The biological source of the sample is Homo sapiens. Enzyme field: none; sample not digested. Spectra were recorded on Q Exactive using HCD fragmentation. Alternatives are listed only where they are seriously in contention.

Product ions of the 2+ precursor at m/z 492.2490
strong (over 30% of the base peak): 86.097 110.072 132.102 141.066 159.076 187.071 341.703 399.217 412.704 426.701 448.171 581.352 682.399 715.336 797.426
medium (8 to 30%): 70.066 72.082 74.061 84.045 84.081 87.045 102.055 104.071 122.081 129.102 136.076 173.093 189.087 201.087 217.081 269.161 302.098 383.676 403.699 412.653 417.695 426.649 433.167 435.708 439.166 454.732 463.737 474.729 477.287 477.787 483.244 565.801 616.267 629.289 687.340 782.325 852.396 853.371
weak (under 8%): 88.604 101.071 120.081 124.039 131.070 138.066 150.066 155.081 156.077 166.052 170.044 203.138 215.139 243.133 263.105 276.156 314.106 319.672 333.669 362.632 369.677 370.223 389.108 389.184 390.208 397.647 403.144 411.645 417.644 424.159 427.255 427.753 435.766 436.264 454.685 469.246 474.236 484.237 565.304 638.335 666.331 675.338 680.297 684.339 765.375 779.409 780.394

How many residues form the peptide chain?
Residue count: 9.

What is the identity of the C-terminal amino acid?
L/I, leucine or isoleucine.

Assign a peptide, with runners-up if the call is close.
GEDTGRVHL
P(correct): 0.99

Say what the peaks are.
ion	m/z
y7+	797.426
imm. L/I	86.097
a2+	159.076
b2+	187.071
imm. H	110.072
b8++	426.701
y1+	132.102
y6+	682.399
y6++	341.703
y5+	581.352
y7++	399.217
b7+	715.336
y2+	269.161
prec-H2O++	483.244
imm. V	72.082
imm. E	102.055
b6+	616.267
a7+	687.340
b3+	302.098
y8++	463.737
b8+	852.396
imm. E-H2O	84.045
b8-H2O++	417.695
y8-H2O++	454.732
int. DT	217.081
imm. T	74.061
int. DT-CO	189.087
b4+	403.144
y7-NH3+	780.394
y7-H2O+	779.409
y7-H2O++	390.208

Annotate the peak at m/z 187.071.
What appears at m/z 187.071 is b2+, namely the first 2 residues (GE), charge 1+.